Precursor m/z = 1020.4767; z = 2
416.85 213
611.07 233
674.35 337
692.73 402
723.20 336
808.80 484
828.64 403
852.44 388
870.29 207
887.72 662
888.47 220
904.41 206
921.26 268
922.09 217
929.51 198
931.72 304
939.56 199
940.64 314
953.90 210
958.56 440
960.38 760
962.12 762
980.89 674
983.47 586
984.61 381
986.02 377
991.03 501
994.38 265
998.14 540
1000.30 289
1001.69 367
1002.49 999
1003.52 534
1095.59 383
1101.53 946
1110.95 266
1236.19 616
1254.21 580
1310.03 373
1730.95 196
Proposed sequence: FFVEEVTSGFEETDLYK [0.60]; else anything else [0.40]
Precursor neutral mass: 2038.939 Da
Identified fragments: 852.44 b_7, 921.26 b_8-H2O, 939.56 b_8, 1101.53 y_9, 1730.95 b_15

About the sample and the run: Taxonomy: Ceratopteris richardii. Recorded for this sample: run type: fraction series; material: frond extract; extract: native extract, size exclusion chromatography. The protein sample was treated with trypsin for digestion. Acquisition was done on Orbitrap Fusion. Fragment m/z values are accurate only to about 0.5.